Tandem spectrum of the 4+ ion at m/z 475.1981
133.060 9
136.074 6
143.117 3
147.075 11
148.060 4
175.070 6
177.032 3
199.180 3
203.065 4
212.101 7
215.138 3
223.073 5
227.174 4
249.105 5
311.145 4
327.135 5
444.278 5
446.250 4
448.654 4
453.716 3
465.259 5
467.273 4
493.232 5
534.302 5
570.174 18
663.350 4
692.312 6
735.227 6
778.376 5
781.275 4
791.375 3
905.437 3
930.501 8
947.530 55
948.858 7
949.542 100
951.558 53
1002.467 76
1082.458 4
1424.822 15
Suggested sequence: SDDHDPNDPNVDHIGHN (prob. 0.99)
Mods: none | Elemental formula: C76H108N26O32 | Intensity explained: 31% | Source protein: Filaggrin-like (CELE_F40F8.5, H2L2A2) | Location: 262-278 | Observed mass: 1896.763 Da
Ion assignments:
133.060 9 y1
136.074 6 ?
143.117 3 ?
147.075 11 ?
148.060 4 ?
175.070 6 a2
177.032 3 ?
199.180 3 ?
203.065 4 b2
212.101 7 y4-NH3^2
215.138 3 ?
223.073 5 ?
227.174 4 ?
249.105 5 ?
311.145 4 ?
327.135 5 y3
444.278 5 ?
446.250 4 ?
448.654 4 b8^2
453.716 3 ?
465.259 5 ?
467.273 4 ?
493.232 5 y9-NH3^2
534.302 5 ?
570.174 18 b5
663.350 4 ?
692.312 6 y6
735.227 6 ?
778.376 5 ?
781.275 4 b7
791.375 3 y7
905.437 3 y8
930.501 8 ?
947.530 55 ?
948.858 7 ?
949.542 100 ?
951.558 53 ?
1002.467 76 y9
1082.458 4 ?
1424.822 15 ?

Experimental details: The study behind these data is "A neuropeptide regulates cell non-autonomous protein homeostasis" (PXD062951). Sample: Caenorhabditis elegans. The sample: material: whole worms (adult hermaphrodites); time: day 2 of adulthood; medium: liquid culture with E. coli OP50; extract: methanol/water/acetic acid peptide extract, delipidated, size-excluded, C18 desalted. There was no protease digestion in this experiment. Data acquired on Q Exactive.